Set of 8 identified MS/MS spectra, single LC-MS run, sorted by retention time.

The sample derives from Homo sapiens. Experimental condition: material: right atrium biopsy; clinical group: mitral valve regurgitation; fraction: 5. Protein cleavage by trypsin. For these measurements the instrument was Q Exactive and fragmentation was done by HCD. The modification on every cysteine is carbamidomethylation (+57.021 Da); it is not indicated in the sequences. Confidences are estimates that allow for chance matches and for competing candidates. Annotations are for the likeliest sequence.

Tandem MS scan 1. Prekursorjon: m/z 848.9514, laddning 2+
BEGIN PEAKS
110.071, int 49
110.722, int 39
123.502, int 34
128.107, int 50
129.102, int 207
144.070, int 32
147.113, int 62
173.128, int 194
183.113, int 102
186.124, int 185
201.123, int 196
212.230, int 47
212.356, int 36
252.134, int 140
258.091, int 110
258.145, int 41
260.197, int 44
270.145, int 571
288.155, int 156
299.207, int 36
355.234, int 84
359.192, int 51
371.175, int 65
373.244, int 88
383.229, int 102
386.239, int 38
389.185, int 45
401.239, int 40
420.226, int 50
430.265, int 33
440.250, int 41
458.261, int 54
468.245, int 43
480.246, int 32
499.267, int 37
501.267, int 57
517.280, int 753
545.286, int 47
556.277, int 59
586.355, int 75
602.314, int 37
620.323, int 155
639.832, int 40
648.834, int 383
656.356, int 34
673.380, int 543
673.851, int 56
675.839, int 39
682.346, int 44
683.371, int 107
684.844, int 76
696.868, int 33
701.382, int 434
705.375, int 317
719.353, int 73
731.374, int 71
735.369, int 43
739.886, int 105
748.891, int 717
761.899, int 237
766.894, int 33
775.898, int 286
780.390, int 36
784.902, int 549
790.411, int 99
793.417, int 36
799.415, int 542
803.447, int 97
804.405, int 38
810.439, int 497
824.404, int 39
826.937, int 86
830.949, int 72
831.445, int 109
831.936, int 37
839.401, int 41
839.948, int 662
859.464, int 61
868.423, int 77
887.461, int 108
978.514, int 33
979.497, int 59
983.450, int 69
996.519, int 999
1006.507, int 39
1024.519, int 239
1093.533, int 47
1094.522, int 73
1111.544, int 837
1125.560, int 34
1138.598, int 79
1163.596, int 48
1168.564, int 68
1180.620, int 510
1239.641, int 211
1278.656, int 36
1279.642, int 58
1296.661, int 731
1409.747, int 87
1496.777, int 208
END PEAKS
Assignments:
mz,ion
147.113,y1 +K
260.197,y2 +L
420.226,y3 +C
517.280,y4 +P
673.380,y5 +R
810.439,y6 +H
996.519,y7 +W
1111.544,y8 +D
556.277,y8^2
1239.641,y9 +K
620.323,y9^2
1296.661,y10 +G
648.834,y10^2
1409.747,y11 +L
705.375,y11^2
1496.777,y12 +S
748.891,y12^2
799.415,y13^2 +T
201.123,b2 +VT
288.155,b3 +S
401.239,b4 +L
458.261,b5 +G
586.355,b6 +K
701.382,b7 +D
887.461,b8 +W
1024.519,b9 +H
1180.620,b10 +R
719.353,b12^2 +PC
775.898,b13^2 +L
129.102,y1-H2O
499.267,y4-H2O
656.356,y5-NH3
793.417,y6-NH3
979.497,y7-NH3
1093.533,y8-H2O
1094.522,y8-NH3
1278.656,y10-H2O
1279.642,y10-NH3
639.832,y10-H2O^2
696.868,y11-NH3^2
739.886,y12-H2O^2
790.411,y13-H2O^2
183.113,b2-H2O
270.145,b3-H2O
383.229,b4-H2O
440.250,b5-H2O
683.371,b7-H2O
1006.507,b9-H2O
1163.596,b10-NH3
766.894,b13-H2O^2
173.128,a2
373.244,a4
430.265,a5
859.464,a8
839.948,p-H2O^2
186.124,GK internal
258.091,PC internal
258.145,SLG internal
299.207,LGK internal
359.192,TSLG internal
371.175,PCL internal
386.239,SLGK internal
480.246,WHR internal
110.071,immonium H
Rank 1: VTSLGKDWHRPCLK (prob. 99%)
Calculated mass: 1695.8879 Da | Precursor mass error: +0.2 ppm | Share of listed intensity explained: 83% | Stretches of unproven order: none

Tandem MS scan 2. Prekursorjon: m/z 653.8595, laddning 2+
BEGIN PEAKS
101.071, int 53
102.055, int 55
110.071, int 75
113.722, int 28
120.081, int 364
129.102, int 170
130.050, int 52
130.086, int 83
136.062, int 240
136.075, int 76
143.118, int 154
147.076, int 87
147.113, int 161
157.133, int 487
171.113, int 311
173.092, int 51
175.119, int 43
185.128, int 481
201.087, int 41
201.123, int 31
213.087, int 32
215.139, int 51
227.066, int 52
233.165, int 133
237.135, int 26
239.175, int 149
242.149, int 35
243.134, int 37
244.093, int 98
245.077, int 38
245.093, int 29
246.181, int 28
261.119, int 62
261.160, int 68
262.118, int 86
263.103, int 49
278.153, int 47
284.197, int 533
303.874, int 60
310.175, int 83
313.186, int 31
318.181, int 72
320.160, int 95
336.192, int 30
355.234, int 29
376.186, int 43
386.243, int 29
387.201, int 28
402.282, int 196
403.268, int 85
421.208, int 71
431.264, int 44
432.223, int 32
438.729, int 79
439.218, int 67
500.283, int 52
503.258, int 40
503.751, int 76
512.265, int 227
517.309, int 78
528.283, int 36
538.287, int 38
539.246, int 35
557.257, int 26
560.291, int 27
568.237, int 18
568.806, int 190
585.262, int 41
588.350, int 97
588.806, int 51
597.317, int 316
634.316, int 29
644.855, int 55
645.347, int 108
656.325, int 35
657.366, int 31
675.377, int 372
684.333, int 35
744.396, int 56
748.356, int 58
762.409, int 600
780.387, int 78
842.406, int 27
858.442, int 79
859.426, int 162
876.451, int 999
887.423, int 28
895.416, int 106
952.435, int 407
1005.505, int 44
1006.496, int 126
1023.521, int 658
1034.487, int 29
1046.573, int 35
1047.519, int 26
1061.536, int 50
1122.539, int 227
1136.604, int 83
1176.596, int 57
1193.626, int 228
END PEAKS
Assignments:
mz,ion
147.113,y1 +K
246.181,y2 +V
402.282,y3 +R
517.309,y4 +D
588.350,y5 +A
675.377,y6 +S
762.409,y7 +S
876.451,y8 +N
438.729,y8^2
1023.521,y9 +F
512.265,y9^2
1136.604,y10 +L
568.806,y10^2
1193.626,y11 +G
597.317,y11^2
171.113,b2 +IG
284.197,b3 +L
431.264,b4 +F
1061.536,b10
129.102,y1-H2O
130.086,y1-NH3
500.283,y4-NH3
657.366,y6-H2O
744.396,y7-H2O
858.442,y8-H2O
859.426,y8-NH3
1005.505,y9-H2O
1006.496,y9-NH3
503.258,y9-H2O^2
503.751,y9-NH3^2
560.291,y10-NH3^2
1176.596,y11-NH3
588.806,y11-NH3^2
528.283,b5-NH3
887.423,b9-H2O
143.118,a2
403.268,a4
644.855,p-H2O^2
645.347,p-NH3^2
233.165,LF-CO internal
261.160,LF internal
262.118,FN internal
318.181,GLF internal
432.223,GLFN internal
120.081,immonium F
Rank 1: IGLFNSSADRVK (prob. 99%)
Calculated mass: 1305.7041 Da | Precursor mass error: +0.3 ppm | Share of listed intensity explained: 64% | Stretches of unproven order: none
Looks chimeric with: AIVAGDQNVEYK (2+), giving b2 185.128, y2 310.175, b4 355.234, y3 439.218, y4 538.287, y6 780.387, y7 895.416, y8 952.435, y10 1122.539

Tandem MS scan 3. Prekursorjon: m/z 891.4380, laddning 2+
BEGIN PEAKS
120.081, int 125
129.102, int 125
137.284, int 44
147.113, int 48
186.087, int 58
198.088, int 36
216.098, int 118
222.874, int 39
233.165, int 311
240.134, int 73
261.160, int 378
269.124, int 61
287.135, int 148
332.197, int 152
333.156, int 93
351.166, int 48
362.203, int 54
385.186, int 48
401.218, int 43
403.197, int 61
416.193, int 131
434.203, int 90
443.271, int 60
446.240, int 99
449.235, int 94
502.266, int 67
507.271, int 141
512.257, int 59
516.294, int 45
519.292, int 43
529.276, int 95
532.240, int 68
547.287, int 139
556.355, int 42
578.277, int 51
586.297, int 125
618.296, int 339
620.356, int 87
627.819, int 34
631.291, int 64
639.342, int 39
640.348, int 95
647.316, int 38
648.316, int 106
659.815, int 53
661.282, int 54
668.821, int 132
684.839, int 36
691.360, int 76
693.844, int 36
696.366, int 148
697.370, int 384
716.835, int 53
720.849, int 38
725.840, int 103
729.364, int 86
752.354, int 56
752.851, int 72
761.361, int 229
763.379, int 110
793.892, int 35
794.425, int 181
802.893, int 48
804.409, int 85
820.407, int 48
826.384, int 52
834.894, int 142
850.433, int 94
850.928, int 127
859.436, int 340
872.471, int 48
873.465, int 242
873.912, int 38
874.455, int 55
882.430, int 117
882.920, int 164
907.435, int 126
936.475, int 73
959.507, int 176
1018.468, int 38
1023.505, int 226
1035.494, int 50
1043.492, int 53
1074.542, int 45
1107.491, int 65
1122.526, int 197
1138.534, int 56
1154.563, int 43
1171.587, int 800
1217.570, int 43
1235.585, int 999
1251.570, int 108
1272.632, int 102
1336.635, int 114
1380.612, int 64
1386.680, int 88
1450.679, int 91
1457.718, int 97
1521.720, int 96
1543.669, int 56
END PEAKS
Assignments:
mz,ion
147.113,y1 +K
507.271,y4 +GM(+15.99)R
620.356,y5 +L
936.475,y8 +GCV
1023.505,y9 +S
512.257,y9^2
1138.534,y10 +D
1235.585,y11 +P
618.296,y11^2
1336.635,y12 +T
668.821,y12^2
1450.679,y13 +N
725.840,y13^2
1521.720,y14 +A
761.361,y14^2
834.894,y15^2 +F
261.160,b2 +IF
332.197,b3 +A
446.240,b4 +N
547.287,b5 +T
129.102,y1-H2O
443.271,y4-CH4SO
556.355,y5-CH4SO
872.471,y8-CH4SO
959.507,y9-CH4SO
1074.542,y10-CH4SO
1171.587,y11-CH4SO
1217.570,y11-H2O
586.297,y11-CH4SO^2
1272.632,y12-CH4SO
659.815,y12-H2O^2
1386.680,y13-CH4SO
693.844,y13-CH4SO^2
716.835,y13-H2O^2
1457.718,y14-CH4SO
729.364,y14-CH4SO^2
752.354,y14-H2O^2
752.851,y14-NH3^2
802.893,y15-CH4SO^2
826.384,y15-NH3^2
529.276,b5-H2O
233.165,a2
519.292,a5
859.436,p-CH4SO^2
882.430,p-H2O^2
882.920,p-NH3^2
186.087,AN internal
198.088,NT-H2O internal
216.098,NT internal
269.124,ANT-H2O internal
287.135,ANT internal
333.156,FAN internal
434.203,FANT internal
120.081,immonium F
Rank 1: IFANTPDSGCVLGM(+15.99)RK (prob. 99%)
Calculated mass: 1780.8600 Da | Precursor mass error: +0.8 ppm | Share of listed intensity explained: 67% | Stretches of unproven order: G9-V11, G13-R15

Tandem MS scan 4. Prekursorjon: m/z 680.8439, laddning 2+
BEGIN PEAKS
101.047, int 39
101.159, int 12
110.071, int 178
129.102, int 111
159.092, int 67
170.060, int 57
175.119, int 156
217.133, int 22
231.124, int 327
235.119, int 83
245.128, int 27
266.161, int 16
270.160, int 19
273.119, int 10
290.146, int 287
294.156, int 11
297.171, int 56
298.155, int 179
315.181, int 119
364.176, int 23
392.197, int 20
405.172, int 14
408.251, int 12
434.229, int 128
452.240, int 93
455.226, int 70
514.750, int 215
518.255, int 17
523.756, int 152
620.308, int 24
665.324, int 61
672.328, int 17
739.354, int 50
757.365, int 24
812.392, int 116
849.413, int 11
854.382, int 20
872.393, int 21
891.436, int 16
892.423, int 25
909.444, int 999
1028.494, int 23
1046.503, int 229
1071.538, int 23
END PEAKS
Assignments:
mz,ion
175.119,y1 +R
290.146,y2 +D
405.172,y3 +D
518.255,y4 +L
665.324,y5 +F
812.392,y6 +F
909.444,y7 +P
455.226,y7^2
1046.503,y8 +H
523.756,y8^2
315.181,b2 +WK
452.240,b3 +H
1071.538,b8
273.119,y2-NH3
891.436,y7-H2O
892.423,y7-NH3
1028.494,y8-H2O
514.750,y8-H2O^2
297.171,b2-H2O
298.155,b2-NH3
434.229,b3-H2O
672.328,p-NH3^2
217.133,PF-CO internal
235.119,HP internal
245.128,PF internal
266.161,KH internal
392.197,PFF internal
620.308,PFFLD internal
110.071,immonium H
159.092,immonium W
Rank 1: WKHPFFLDDR (prob. 99%)
Calculated mass: 1359.6724 Da | Precursor mass error: +0.6 ppm | Share of listed intensity explained: 82% | Stretches of unproven order: W1-K2

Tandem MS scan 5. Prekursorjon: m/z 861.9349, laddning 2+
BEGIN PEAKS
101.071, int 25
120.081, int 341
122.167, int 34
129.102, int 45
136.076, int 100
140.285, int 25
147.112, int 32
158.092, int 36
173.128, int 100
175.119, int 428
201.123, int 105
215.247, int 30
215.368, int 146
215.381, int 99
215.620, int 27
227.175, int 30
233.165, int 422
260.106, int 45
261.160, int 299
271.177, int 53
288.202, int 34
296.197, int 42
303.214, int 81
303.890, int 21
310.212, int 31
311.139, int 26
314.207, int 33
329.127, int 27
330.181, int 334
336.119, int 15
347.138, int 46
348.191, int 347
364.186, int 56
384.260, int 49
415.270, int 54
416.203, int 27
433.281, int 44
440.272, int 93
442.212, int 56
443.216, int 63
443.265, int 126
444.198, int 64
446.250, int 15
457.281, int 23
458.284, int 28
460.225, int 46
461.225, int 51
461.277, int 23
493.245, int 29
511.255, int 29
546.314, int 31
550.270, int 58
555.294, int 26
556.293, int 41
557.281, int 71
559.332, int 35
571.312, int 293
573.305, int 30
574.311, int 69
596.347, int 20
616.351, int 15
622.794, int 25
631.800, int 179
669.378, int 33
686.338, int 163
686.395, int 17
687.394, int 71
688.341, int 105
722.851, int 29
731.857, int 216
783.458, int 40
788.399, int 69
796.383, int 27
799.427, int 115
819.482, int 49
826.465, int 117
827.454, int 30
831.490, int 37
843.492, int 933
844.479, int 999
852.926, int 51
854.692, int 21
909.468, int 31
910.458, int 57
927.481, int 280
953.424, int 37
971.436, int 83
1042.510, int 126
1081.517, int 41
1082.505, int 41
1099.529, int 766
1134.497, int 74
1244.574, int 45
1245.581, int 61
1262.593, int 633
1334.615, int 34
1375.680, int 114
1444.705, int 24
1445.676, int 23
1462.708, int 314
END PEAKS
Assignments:
mz,ion
147.112,y1 +K
303.214,y2 +R
440.272,y3 +H
571.312,y4 +M
686.338,y5 +D
799.427,y6 +I
927.481,y7 +Q
1042.510,y8 +D
1099.529,y9 +G
550.270,y9^2
1262.593,y10 +Y
631.800,y10^2
1375.680,y11 +L
688.341,y11^2
1462.708,y12 +S
731.857,y12^2
788.399,y13^2 +L
261.160,b2 +FL
348.191,b3 +S
461.277,b4 +L
796.383,b7 +YGD
129.102,y1-H2O
909.468,y7-H2O
910.458,y7-NH3
1081.517,y9-H2O
1082.505,y9-NH3
1244.574,y10-H2O
622.794,y10-H2O^2
1444.705,y12-H2O
1445.676,y12-NH3
722.851,y12-H2O^2
330.181,b3-H2O
443.265,b4-H2O
233.165,a2
433.281,a4
852.926,p-H2O^2
173.128,LS-CO internal
201.123,LS internal
296.197,LSL-H2O internal
314.207,LSL internal
336.119,YGD internal
364.186,SLY internal
101.071,immonium Q
120.081,immonium F
136.076,immonium Y
1245.581,y10-H2O M+1
Rank 1: FLSLYGDQIDMHRK (prob. 99%)
Calculated mass: 1721.8559 Da | Precursor mass error: -0.4 ppm | Share of listed intensity explained: 59% | Stretches of unproven order: none

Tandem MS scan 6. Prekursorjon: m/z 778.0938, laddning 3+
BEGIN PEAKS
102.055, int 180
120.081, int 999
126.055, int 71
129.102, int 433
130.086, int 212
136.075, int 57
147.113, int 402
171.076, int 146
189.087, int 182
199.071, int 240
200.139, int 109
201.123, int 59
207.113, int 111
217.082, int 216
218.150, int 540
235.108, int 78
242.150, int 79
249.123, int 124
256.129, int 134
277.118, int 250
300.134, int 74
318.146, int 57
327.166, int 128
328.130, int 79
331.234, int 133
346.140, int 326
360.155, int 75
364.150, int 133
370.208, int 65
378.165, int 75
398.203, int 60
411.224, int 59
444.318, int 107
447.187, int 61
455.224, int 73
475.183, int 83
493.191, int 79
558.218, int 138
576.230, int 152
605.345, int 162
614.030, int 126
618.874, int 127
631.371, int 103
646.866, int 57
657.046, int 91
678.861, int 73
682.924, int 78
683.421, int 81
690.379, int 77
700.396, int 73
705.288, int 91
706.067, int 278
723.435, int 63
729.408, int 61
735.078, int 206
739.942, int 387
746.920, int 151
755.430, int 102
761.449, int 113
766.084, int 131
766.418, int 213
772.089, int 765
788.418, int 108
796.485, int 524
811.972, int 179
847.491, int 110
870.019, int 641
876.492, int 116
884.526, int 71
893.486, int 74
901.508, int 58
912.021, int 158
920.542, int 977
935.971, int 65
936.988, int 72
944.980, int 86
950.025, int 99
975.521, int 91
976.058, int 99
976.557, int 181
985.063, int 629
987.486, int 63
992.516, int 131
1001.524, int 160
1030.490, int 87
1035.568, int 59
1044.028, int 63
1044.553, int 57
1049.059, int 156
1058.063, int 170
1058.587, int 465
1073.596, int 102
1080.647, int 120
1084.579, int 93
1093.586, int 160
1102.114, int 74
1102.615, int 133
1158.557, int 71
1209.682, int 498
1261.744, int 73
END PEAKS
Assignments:
mz,ion
147.113,y1 +K
218.150,y2 +A
331.234,y3 +I
444.318,y4 +L
1080.647,y10
618.874,y11^2 +R
682.924,y12^2 +K
739.942,y13^2 +N
796.485,y14^2 +I
870.019,y15^2 +F
920.542,y16^2 +T
985.063,y17^2 +E
657.046,y17^3
706.067,y18^3 +F
1102.114,y19^2 +S
735.078,y19^3
217.082,b2 +ES
364.150,b3 +F
493.191,b4 +E
944.980,b16^2
1001.524,b17^2 +L
1058.063,b18^2 +I
1093.586,b19^2 +A
129.102,y1-H2O
130.086,y1-NH3
200.139,y2-H2O
201.123,y2-NH3
723.435,y7-H2O
912.021,y16-NH3^2
976.058,y17-H2O^2
976.557,y17-NH3^2
199.071,b2-H2O
346.140,b3-H2O
475.183,b4-H2O
576.230,b5-H2O
935.971,b16-H2O^2
992.516,b17-H2O^2
1049.059,b18-H2O^2
1084.579,b19-H2O^2
102.055,a1
189.087,a2
772.089,p-H2O^3
207.113,SF-CO internal
235.108,SF internal
249.123,TF internal
277.118,FE internal
360.155,FET-H2O internal
378.165,FET internal
411.224,PAEL internal
120.081,immonium F
683.421,y12^2 M+1
1102.615,y19^2 M+1
Rank 1: ESFETFINKRPNKPAELIAK (prob. 99%)
Calculated mass: 2331.2587 Da | Precursor mass error: +0.4 ppm | Share of listed intensity explained: 69% | Stretches of unproven order: P11-E16

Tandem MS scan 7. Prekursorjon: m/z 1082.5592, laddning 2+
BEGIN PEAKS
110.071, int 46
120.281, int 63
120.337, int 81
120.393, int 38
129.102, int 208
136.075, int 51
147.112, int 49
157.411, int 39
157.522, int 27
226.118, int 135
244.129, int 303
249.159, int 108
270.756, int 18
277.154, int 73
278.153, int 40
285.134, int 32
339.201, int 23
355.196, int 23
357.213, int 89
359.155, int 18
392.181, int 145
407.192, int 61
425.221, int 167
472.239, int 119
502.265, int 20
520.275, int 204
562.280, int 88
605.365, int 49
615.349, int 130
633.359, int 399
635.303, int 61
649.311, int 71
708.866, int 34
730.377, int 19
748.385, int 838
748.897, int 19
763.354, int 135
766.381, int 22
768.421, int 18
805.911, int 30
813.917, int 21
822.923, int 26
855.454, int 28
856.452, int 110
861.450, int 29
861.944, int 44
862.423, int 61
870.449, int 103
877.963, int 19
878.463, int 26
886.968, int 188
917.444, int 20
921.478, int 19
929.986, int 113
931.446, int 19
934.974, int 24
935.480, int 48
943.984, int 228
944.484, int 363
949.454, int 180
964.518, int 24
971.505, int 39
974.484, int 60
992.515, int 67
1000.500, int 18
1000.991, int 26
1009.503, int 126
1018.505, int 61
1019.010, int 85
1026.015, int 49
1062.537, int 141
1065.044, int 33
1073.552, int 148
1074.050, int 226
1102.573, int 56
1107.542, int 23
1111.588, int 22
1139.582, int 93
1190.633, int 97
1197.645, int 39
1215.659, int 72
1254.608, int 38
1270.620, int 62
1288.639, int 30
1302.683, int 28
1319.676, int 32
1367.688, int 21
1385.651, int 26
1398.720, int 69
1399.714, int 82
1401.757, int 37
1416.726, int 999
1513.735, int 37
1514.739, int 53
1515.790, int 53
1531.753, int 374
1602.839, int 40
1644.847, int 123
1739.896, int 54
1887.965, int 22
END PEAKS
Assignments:
mz,ion
147.112,y1 +K
278.153,y2 +M
425.221,y3 +F
562.280,y4 +H
649.311,y5 +S
763.354,y6 +N
862.423,y7 +V
949.454,y8 +S
1062.537,y9 +L
1190.633,y10 +K
1319.676,y11 +E
1416.726,y12 +P
708.866,y12^2
1531.753,y13 +D
766.381,y13^2
1644.847,y14 +I
822.923,y14^2
886.968,y15^2 +K
1887.965,y16 +D
944.484,y16^2
1026.015,y17^2 +Y
277.154,b2 +LY
392.181,b3 +D
520.275,b4 +K
633.359,b5 +I
748.385,b6 +D
974.484,b8 +PE
1102.573,b9 +K
1215.659,b10 +L
1302.683,b11 +S
1401.757,b12 +V
1515.790,b13 +N
1602.839,b14 +S
1739.896,b15 +H
870.449,b15^2
943.984,b16^2 +F
1009.503,b17^2 +M
129.102,y1-H2O
931.446,y8-H2O
1398.720,y12-H2O
1513.735,y13-H2O
1514.739,y13-NH3
813.917,y14-H2O^2
877.963,y15-H2O^2
878.463,y15-NH3^2
502.265,b4-H2O
615.349,b5-H2O
730.377,b6-H2O
1197.645,b10-H2O
861.450,b15-H2O^2
861.944,b15-NH3^2
934.974,b16-H2O^2
1000.500,b17-H2O^2
1000.991,b17-NH3^2
249.159,a2
605.365,a5
1073.552,p-H2O^2
1074.050,p-NH3^2
244.129,DK internal
285.134,HF internal
355.196,PEK internal
357.213,DKI internal
407.192,YDK internal
472.239,DKID internal
110.071,immonium H
136.075,immonium Y
935.480,b16-H2O^2 M+1
1399.714,y12-H2O M+1
Rank 1: LYDKIDPEKLSVNSHFMK (prob. 99%)
Calculated mass: 2163.1034 Da | Precursor mass error: +0.2 ppm | Share of listed intensity explained: 84% | Stretches of unproven order: none

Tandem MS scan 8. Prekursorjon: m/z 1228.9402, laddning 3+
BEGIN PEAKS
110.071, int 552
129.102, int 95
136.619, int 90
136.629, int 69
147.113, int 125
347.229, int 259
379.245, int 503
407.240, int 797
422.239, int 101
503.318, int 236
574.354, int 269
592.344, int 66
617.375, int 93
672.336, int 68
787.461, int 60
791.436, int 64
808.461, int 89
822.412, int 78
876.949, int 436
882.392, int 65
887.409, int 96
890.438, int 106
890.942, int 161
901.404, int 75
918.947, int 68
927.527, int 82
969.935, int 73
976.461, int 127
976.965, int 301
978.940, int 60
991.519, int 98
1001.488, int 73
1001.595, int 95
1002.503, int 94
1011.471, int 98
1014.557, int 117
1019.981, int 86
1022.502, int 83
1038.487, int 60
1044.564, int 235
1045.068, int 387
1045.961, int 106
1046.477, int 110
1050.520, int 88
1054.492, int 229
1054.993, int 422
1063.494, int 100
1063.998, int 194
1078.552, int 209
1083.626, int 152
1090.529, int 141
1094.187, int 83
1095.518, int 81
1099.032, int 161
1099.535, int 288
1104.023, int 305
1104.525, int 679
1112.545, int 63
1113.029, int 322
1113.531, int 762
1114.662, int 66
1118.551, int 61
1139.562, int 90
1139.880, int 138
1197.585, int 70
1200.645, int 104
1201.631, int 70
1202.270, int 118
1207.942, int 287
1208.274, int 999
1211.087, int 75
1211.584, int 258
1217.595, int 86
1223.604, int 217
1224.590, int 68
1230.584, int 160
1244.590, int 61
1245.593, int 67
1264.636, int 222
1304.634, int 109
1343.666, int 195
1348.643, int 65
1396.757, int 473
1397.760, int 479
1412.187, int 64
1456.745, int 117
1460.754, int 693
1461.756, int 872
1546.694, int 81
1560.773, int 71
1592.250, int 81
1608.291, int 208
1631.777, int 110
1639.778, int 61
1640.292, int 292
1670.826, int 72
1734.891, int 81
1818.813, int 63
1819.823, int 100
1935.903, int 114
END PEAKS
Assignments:
mz,ion
147.113,y1 +K
347.229,y3 +SL
503.318,y5 +GV
574.354,y6 +A
787.461,y8 +NV
991.519,y10 +GM(+15.99)
1078.552,y11 +S
1264.636,y12 +W
1460.754,y14 +PV
1639.778,y31^2
407.240,b4
617.375,b6 +PL
1001.488,b9 +SCH
1244.590,b11 +GW
1343.666,b12 +V
672.336,b12^2
1456.745,b13 +L
890.438,b16^2 +GEH
918.947,b17^2 +G
976.461,b18^2 +D
1019.981,b19^2 +S
1063.494,b20^2 +S
1113.029,b21^2 +V
1211.087,b23^2 +PV
129.102,y1-H2O
927.527,y10-CH4SO
1014.557,y11-CH4SO
1396.757,y14-CH4SO
1054.492,b20-H2O^2
1104.023,b21-H2O^2
379.245,a4
110.071,immonium H
890.942,b16^2 M+1
1054.993,b20-H2O^2 M+1
1063.998,b20^2 M+1
1104.525,b21-H2O^2 M+1
1113.531,b21^2 M+1
1245.593,b11 M+1
1397.760,y14-CH4SO M+1
1461.756,y14 M+1
Rank 1: LGVHPLSCHGWVLGEHGDSSVPVWSGM(+15.99)NVAGVSLK (prob. 99%)
Calculated mass: 3683.7977 Da | Precursor mass error: +0.3 ppm | Share of listed intensity explained: 56% | Stretches of unproven order: L1-H4, P5-L6, S7-H9, G10-W11, G14-H16, P22-V23, G26-M27, N28-V29, G31-V32, S33-L34